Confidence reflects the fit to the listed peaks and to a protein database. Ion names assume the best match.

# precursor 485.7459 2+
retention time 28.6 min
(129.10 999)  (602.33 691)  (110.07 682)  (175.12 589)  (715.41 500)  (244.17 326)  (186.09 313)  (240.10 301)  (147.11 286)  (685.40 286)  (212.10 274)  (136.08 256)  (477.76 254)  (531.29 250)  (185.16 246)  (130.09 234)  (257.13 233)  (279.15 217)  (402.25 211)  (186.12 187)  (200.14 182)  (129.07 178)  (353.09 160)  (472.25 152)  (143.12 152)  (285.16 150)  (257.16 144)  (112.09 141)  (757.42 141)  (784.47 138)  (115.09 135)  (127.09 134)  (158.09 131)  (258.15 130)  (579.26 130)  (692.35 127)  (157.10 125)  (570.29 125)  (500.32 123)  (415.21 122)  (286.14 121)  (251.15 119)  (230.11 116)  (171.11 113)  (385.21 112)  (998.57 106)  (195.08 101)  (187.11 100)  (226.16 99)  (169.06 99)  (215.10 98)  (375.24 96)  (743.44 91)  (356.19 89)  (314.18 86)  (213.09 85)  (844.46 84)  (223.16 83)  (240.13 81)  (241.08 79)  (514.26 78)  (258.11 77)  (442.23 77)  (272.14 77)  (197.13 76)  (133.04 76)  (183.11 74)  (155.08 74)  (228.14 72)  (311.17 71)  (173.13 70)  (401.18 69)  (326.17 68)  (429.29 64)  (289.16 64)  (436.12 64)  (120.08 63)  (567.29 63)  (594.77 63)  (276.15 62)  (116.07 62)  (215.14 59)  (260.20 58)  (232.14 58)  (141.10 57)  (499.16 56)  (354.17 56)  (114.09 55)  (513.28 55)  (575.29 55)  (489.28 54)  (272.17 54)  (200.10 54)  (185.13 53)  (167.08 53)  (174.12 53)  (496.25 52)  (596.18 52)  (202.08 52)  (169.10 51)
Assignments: 110.07 imm H, 114.09 a(1), 129.10 y(1)-H2O, 130.09 y(1)-NH3, 147.11 y(1), 240.13 b(4) 2+, 251.15 a(2), 258.15 y(2)-H2O, 276.15 y(2), 279.15 b(2), 415.21 y(7) 2+, 579.26 y(5), 692.35 y(6)
Proposed peptide: [Acetyl]-VHLSSEEK
Probability correct: 99%
Next best: none in contention
PTMs: acetylation on the N-terminus
Molecular formula: C41H67N11O16
Matched intensity: 22%
Backbone bonds with an ion: 6 of 7
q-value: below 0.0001
Measured neutral mass: 969.477 Da
Order not fixed by the main ion series: S5-E6

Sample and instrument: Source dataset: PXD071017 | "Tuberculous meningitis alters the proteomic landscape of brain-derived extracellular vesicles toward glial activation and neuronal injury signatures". Origin (species): Oryctolagus cuniculus. The sample: material: brain-derived extracellular vesicles. The digest was prepared with trypsin. Measurements were performed with Orbitrap Exploris 240 as the instrument.